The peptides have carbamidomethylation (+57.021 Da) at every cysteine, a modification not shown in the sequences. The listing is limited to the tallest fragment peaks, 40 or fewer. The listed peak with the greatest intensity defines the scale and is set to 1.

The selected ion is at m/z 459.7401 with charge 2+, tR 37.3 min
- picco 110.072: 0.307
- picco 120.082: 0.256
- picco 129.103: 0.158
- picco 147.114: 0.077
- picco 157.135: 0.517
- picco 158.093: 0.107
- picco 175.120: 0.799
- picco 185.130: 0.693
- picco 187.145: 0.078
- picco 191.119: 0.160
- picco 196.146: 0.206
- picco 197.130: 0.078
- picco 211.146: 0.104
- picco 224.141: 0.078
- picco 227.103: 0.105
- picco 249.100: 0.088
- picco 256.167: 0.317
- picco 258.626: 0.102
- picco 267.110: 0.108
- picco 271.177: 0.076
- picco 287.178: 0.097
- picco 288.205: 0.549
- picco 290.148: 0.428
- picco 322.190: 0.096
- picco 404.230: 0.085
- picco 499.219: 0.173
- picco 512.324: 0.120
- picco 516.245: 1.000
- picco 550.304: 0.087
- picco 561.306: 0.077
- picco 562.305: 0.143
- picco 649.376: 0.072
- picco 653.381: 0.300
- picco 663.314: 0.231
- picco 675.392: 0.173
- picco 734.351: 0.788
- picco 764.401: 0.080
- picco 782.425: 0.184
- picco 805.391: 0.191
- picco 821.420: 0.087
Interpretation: LAAFPEDR [near certain]
Calculated mass: 917.4607 Da; Error: +5.4 ppm; Intensity explained: 61%; Source protein: Programmed cell death protein 1 (PDCD1, Q15116); Protein's organism: Homo sapiens; Neutral mass: 917.466 Da
Annotation:
175.120  y1 +R
290.148  y2 +D
516.245  y4 +PE
258.626  y4^2+
663.314  y5 +F
734.351  y6 +A
805.391  y7 +A
185.130  b2 +LA
256.167  b3 +A
158.093  y1-NH3
499.219  y4-NH3
157.135  a2
227.103  int(PE)
120.082  imm F

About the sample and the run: The sample comes from Homo sapiens. Digestion was done with trypsin. Ion dissociation was performed by HCD.